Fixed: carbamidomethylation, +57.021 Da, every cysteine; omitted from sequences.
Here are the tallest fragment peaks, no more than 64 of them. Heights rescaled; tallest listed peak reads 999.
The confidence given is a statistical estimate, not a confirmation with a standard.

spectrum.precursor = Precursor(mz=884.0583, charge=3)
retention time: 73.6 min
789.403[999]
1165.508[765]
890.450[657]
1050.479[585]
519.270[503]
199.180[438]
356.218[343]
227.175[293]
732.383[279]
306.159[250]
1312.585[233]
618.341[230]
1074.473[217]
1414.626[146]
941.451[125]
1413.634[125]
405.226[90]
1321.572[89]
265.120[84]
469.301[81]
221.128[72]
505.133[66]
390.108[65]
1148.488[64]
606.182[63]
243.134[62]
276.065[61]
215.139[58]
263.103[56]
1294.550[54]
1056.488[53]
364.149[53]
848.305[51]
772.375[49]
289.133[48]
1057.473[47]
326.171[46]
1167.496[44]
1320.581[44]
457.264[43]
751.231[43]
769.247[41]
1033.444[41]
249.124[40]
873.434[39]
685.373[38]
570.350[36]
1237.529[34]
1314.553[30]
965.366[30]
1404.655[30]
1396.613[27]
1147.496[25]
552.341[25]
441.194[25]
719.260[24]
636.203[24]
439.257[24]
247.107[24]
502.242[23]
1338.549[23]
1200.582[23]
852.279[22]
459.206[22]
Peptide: LIELTDGGCDYTFDCTGNVNVMR 0.99
PTMs: only the fixed ones
Monoisotopic mass: 2649.1509 Da
Error: +0.8 ppm
Matched intensity: 90%
Bond coverage: 17 of 22
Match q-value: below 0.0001
Taxon: Sordaria macrospora
Observed mass: 2649.153 Da
Order not fixed by the main ion series: G7-D10, M22-R23
Labelled peaks: 199.180 (a2), 215.139 (int. LT), 221.128 (int. TF-CO), 227.175 (b2), 243.134 (int. IE), 247.107 (int. YT-H2O), 249.124 (int. TF), 263.103 (int. FD), 265.120 (int. YT), 276.065 (int. CD), 289.133 (y2-NH3), 306.159 (y2), 356.218 (b3), 364.149 (int. TFD), 390.108 (int. DGGC), 405.226 (y3), 457.264 (int. IELT), 459.206 (int. ELTD), 469.301 (b4), 502.242 (y4-NH3), 519.270 (y4), 552.341 (b5-H2O), 570.350 (b5), 618.341 (y5), 685.373 (b6), 732.383 (y6), 772.375 (y7-NH3), 789.403 (y7), 873.434 (y8-NH3), 890.450 (y8), 941.451 (b9-H2O), 1033.444 (y9-NH3), 1050.479 (y9), 1074.473 (b10), 1147.496 (y10-H2O), 1148.488 (y10-NH3), 1165.508 (y10), 1237.529 (b11), 1294.550 (y11-H2O), 1312.585 (y11), 1320.581 (b12-H2O), 1396.613 (y12-NH3), 1413.634 (y12), 1414.626 (y12 iso1)

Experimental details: Source species: Sordaria macrospora. Recorded for this sample: strain: R19027 (wild type); genotype: wild type; genome: PRJNA391581; material: mycelium; time: 7 days; medium: BMM liquid medium; method: trypsin digestion, pH 8. Protein digestion was performed with trypsin.